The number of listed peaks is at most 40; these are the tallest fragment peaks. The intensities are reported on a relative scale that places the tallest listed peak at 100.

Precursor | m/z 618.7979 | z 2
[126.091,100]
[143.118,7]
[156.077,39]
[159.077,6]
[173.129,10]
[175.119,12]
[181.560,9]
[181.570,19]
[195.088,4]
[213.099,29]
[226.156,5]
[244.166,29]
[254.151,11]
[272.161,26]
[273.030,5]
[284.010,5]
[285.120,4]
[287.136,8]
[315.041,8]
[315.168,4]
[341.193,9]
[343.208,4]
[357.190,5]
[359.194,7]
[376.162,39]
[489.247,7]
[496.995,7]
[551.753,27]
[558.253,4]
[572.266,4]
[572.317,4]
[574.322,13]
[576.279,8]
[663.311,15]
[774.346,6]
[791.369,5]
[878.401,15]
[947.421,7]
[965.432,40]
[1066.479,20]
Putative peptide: K(ac)TSSQSSIYGH
Confidence: 0.99
Modified residues: acetylation on K1
From protein: Protein SSD1 (SSD1, P24276)
Location: 149-159
Species: Saccharomyces cerevisiae
Observed mass: 1235.581 Da
Specificity: one end was not made by the enzyme
Stretches of unproven order: none
Labelled peaks: Imm-K(ac)-NH3 (126.09), y9+ (965.43), y1+ (156.08), y3+ (376.16), a2+ (244.17), y2+ (213.10), b2+ (272.16), y10+ (1066.48), y6+ (663.31), y8+ (878.40), b2-H2O+ (254.15), y5+ (576.28), b3+ (359.19), a1+ (143.12), y4+ (489.25), y9-H2O+ (947.42), y7-NH3+ (774.35), y7+ (791.37), y2-H2O+ (195.09)

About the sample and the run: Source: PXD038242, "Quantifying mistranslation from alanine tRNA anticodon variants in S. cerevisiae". Sampled organism(s): Saccharomyces cerevisiae. Conditions of this sample: material: cells; medium: medium lacking leucine and uracil. Proteins were cut into peptides with trypsin. Acquired on Orbitrap Eclipse with HCD.